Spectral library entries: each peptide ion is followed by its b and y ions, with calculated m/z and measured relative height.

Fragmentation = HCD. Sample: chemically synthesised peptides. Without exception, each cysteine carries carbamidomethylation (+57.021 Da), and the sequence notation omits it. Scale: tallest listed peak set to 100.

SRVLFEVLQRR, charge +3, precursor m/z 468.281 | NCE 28
175.119 23 y1
230.143 2 y3++
244.140 7 b2
286.685 6 y4++
302.184 3 b5++
331.220 3 y2
336.219 100 y5++
343.209 3 b3
366.706 7 b6++
400.741 3 y6++
416.240 3 b7++
456.293 12 b4
459.279 10 y3
474.275 12 y7++
530.817 25 y8++
572.363 5 y4
580.351 51 y9++
603.361 14 b5
614.862 25 b10++
671.431 1 y5
732.404 49 b6
831.472 12 b7
944.556 2 b8

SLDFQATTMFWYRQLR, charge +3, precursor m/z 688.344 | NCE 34
175.119 23 y1
201.123 43 b2
288.203 4 y2
316.150 48 b3
416.262 5 y3
461.256 3 y6++
463.219 3 b4
534.791 4 y7++
600.311 5 y8++
650.835 14 y9++
701.358 39 y10++
735.426 2 y5
736.877 88 y11++
800.906 63 y12++
874.440 68 y13++
931.954 100 y14++
1199.614 2 y8
1401.710 1 y10

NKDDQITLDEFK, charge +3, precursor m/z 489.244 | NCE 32
147.113 22 y1
243.145 13 b2
294.181 70 y2
301.132 9 b5++
326.171 8 y5++
358.172 22 b3
376.695 5 y6++
408.198 9 b7++
423.224 20 y3
473.199 19 b4
538.251 68 y4
601.258 74 b5
651.335 57 y5
714.342 11 b6
752.383 100 y6
815.389 2 b7
865.467 8 y7

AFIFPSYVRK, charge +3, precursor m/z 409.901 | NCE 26
219.113 17 b2
326.692 2 y5++
332.197 2 b3
375.219 100 y6++
402.282 3 y3
448.753 43 y7++
505.295 13 y8++
565.346 6 y4
578.829 3 y9++
652.378 13 y5
749.430 56 y6
896.499 5 y7

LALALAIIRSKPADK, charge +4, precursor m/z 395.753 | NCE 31
147.113 15 y1
185.128 86 b2
215.618 2 y4++
262.140 15 y2
298.213 11 b3
333.177 4 y3
369.250 7 b4
404.587 4 y11+++
428.266 1 y12+++
430.230 29 y4
440.290 2 b13+++
457.775 10 y8++
482.334 1 b5
514.317 24 y9++
549.835 82 y10++
606.377 76 y11++
641.896 100 y12++
645.357 3 y6
698.438 6 y13++
801.458 2 y7
914.542 7 y8
1027.626 3 y9
1098.663 6 y10

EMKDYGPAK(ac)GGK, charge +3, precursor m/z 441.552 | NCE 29
147.113 11 y1
204.134 10 y2
216.134 5 y4++
261.090 1 b2
261.156 48 y3
300.179 100 y6++
328.690 7 y7++
431.261 61 y4
502.298 86 y5
504.212 2 b4
531.783 9 y10++
597.303 1 y11++
599.351 69 y6
656.373 15 y7
724.297 8 b6
819.436 2 y8
934.463 5 y9

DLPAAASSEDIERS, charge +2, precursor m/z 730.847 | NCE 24
229.118 3 b2
262.151 1 y2
326.171 3 b3
391.194 2 y3
397.208 4 b4
468.245 6 b5
504.278 2 y4
539.282 4 b6
616.791 100 y12++
619.305 2 y5
626.314 2 b7
678.326 1 b13++
748.347 2 y6
835.379 5 y7
922.411 12 y8
993.448 11 y9
1064.485 7 y10
1135.523 3 y11
1232.575 4 y12

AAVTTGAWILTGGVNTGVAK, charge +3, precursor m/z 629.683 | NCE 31
143.081 78 b2
147.113 28 y1
218.150 35 y2
242.150 48 b3
317.218 7 y3
343.198 32 b4
444.245 15 b5
475.287 8 y5
501.267 17 b6
572.304 48 b7
589.330 40 y6
745.420 27 y8
758.383 53 b8
802.442 100 y9
871.467 37 b9
903.489 85 y10
1016.573 57 y11
1129.658 13 y12
1298.710 8 b14

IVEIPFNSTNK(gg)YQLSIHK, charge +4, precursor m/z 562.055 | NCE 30
147.113 10 y1
213.160 54 b2
284.172 28 y2
342.202 48 b3
397.256 7 y3
444.751 4 y7++
455.286 19 b4
478.256 1 y11+++
484.288 29 y4
516.271 1 y12+++
552.339 14 b5
565.819 9 y8++
597.372 31 y5
597.644 100 y14+++
622.841 14 y9++
635.339 10 y15+++
673.365 17 y10++
699.408 5 b6
711.376 1 y17+++
716.881 29 y11++
725.430 19 y6
773.902 41 y12++
813.451 2 b7
847.436 21 y13++
888.494 28 y7
895.963 94 y14++
952.505 6 y15++
1130.632 3 y8
1244.675 3 y9
1345.722 1 y10
1432.754 2 y11

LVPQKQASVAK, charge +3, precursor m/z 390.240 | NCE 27
147.113 6 y1
213.160 16 b2
218.150 8 y2
404.250 4 y4
430.253 3 y8++
475.287 5 y5
478.780 100 y9++
603.346 8 y6
731.441 24 y7
859.500 5 y8

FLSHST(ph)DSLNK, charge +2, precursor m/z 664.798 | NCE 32
147.113 47 y1
261.160 100 b2
348.192 9 b3
374.240 10 y3
461.272 44 y4
485.251 28 b4
491.206 37 y8++
534.721 65 y9++
572.283 24 b5
576.299 18 y5
591.264 20 y10++
844.345 20 y7
868.324 18 b7
955.356 13 b8
981.404 14 y8
1068.440 51 b9
1182.483 11 b10

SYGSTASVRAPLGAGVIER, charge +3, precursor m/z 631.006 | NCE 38
175.119 20 y1
251.103 17 b2
304.162 3 y2
308.124 7 b3
417.246 3 y3
569.838 4 y11++
573.336 5 y5
619.372 5 y12++
644.373 3 y6
662.888 17 y13++
698.407 22 y14++
701.394 11 y7
748.931 18 y15++
792.447 14 y16++
814.478 4 y8
820.958 100 y17++
902.489 2 y18++
911.531 21 y9
982.568 15 y10